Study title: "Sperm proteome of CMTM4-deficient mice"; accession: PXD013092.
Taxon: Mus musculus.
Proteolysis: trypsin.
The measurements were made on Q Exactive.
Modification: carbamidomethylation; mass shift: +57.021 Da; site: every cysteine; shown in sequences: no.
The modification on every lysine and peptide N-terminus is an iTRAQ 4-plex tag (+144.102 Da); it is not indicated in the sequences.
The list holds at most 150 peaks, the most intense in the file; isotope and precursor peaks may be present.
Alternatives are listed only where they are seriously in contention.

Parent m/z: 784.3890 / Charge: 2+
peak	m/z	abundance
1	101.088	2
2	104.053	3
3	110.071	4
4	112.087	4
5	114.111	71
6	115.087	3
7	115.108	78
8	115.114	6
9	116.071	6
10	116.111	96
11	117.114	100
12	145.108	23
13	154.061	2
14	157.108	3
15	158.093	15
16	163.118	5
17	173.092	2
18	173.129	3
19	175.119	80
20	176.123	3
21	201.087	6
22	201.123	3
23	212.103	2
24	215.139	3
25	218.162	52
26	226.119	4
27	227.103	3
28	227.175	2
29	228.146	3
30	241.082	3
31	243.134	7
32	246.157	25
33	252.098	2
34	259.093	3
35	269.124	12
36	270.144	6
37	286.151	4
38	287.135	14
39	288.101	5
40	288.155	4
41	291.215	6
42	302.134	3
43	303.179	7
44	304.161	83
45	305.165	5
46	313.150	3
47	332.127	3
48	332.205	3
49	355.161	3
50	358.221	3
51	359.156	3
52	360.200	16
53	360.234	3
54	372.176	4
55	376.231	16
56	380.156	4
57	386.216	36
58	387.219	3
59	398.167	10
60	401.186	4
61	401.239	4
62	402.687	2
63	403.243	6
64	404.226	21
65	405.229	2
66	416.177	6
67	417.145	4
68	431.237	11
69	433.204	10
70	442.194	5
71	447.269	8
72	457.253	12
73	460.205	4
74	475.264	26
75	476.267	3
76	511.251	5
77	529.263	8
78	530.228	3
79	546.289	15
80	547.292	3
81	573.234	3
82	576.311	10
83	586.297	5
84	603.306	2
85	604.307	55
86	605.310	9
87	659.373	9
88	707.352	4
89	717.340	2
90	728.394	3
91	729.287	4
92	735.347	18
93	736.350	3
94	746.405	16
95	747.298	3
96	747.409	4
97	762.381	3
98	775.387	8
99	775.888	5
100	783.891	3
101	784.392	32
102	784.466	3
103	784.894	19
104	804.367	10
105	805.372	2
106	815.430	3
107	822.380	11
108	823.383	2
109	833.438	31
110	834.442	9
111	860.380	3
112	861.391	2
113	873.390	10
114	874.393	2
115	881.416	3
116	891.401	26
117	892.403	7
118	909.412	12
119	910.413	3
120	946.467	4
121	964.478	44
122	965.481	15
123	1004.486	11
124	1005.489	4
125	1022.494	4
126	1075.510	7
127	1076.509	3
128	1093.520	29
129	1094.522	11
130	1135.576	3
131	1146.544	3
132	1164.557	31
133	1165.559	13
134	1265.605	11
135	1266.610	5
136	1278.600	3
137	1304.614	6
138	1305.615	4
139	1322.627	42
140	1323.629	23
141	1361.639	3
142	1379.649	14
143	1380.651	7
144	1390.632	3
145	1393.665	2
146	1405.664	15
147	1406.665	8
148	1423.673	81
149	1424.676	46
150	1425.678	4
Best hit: TGTAEMSSILEER (high, 99%)
Elemental formula: C61[13C]3H110N17[15N]O25S; Calculated mass: 1566.7681 Da; Protein match: ATP synthase F(1) complex subunit alpha, mitochondrial (Atp5f1a, Q03265); Species: Mus musculus; Order not shown by the fragments: none
Peak identities:
175.119	y1
304.161	y2
433.204	y3
546.289	y4
659.373	y5
746.405	y6
833.438	y7
964.478	y8
1093.520	y9
1164.557	y10
1265.605	y11
1322.627	y12
246.157	b1
303.179	b2
404.226	b3
475.264	b4
604.307	b5
735.347	b6
822.380	b7
909.412	b8
1022.494	b9
1135.576	b10
1393.665	b12
157.108	y1-18
158.093	y1-17
286.151	y2-18
287.135	y2-17
416.177	y3-17
529.263	y4-17
728.394	y6-18
815.430	y7-18
946.467	y8-18
1075.510	y9-18
1146.544	y10-18
1304.614	y12-18
386.216	b3-18
457.253	b4-18
586.297	b5-18
717.340	b6-18
804.367	b7-18
891.401	b8-18
1004.486	b9-18
218.162	a1
376.231	a3
447.269	a4
576.311	a5
707.352	a6
881.416	a8
775.387	precursor-18^2
784.392	precursor^2
173.092	internal TA
173.129	internal SI-28
201.087	internal AE
201.123	internal SI
215.139	internal LE-28
227.175	internal IL
241.082	internal EE-18
243.134	internal LE
259.093	internal EE
270.144	internal SSI-18
288.155	internal SSI
302.134	internal TAE
332.127	internal AEM
359.156	internal GTAE
372.176	internal LEE
401.239	internal SSIL
104.053	imm M
112.087	imm R-17
145.108	intact tag
114.111	reporter ion
115.108	reporter ion
115.114	reporter ion
116.111	reporter ion
117.114	reporter ion
176.123	y1 M+1
305.165	y2 M+1
387.219	b3-18 M+1
405.229	b3 M+1
476.267	b4 M+1
547.292	y4 M+1
605.310	b5 M+1
736.350	b6 M+1
747.409	y6 M+1
775.888	precursor-18^2 M+1
784.894	precursor^2 M+1
805.372	b7-18 M+1
823.383	b7 M+1
834.442	y7 M+1
892.403	b8-18 M+1
910.413	b8 M+1
965.481	y8 M+1
1005.489	b9-18 M+1
1076.509	y9-18 M+1
1094.522	y9 M+1
1165.559	y10 M+1
1266.610	y11 M+1
1305.615	y12-18 M+1
1323.629	y12 M+1